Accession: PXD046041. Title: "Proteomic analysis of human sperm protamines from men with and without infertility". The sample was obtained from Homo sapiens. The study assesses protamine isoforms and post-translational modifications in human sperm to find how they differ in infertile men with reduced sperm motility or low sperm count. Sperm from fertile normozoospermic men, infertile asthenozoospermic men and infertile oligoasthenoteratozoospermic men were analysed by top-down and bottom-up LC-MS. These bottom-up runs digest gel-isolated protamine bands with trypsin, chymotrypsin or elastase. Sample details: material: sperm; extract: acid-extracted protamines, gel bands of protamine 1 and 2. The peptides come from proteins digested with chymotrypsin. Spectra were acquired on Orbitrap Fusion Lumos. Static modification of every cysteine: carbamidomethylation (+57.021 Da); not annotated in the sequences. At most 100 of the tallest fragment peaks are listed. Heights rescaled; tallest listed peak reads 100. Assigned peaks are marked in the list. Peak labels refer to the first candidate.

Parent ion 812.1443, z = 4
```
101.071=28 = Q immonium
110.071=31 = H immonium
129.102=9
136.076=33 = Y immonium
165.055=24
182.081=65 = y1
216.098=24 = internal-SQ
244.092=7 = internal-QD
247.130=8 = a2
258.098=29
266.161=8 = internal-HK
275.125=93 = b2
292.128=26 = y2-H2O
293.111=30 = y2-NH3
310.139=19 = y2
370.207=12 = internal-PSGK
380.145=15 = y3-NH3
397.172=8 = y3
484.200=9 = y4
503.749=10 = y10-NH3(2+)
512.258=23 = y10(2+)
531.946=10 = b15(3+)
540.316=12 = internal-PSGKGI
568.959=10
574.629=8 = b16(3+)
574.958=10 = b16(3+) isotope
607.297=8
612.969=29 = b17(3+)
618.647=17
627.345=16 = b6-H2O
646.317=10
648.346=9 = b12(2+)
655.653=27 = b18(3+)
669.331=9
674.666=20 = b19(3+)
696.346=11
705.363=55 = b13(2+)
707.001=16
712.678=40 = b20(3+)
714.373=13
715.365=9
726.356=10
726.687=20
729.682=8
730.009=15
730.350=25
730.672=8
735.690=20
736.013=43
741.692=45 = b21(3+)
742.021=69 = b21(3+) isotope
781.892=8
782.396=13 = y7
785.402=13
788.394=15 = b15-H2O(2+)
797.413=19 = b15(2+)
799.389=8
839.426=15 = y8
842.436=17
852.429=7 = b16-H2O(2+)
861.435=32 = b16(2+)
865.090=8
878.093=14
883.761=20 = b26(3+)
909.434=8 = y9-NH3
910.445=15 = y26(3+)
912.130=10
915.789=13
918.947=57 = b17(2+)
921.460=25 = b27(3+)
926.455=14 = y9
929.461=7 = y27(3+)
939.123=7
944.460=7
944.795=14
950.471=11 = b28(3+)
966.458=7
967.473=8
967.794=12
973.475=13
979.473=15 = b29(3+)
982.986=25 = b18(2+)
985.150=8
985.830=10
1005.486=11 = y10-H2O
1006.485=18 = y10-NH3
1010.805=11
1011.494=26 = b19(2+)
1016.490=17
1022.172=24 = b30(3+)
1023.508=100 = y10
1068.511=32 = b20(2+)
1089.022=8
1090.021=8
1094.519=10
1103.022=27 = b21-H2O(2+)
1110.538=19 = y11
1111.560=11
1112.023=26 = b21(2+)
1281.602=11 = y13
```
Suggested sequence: HHKGGKAHRGTQNPSQDQGNSPSGKGISSQY
Assignment confidence: almost certain
Modifications: none; Molecular formula: C133H209N49O47; Calculated monoisotopic mass: 3244.5470 Da; Precursor error: +0.3 ppm; Bonds covered: 20 of 30; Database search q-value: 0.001; Species: Homo sapiens; Order taken from the database: K3-G4, K6-Q12, P14-S15, K25-G26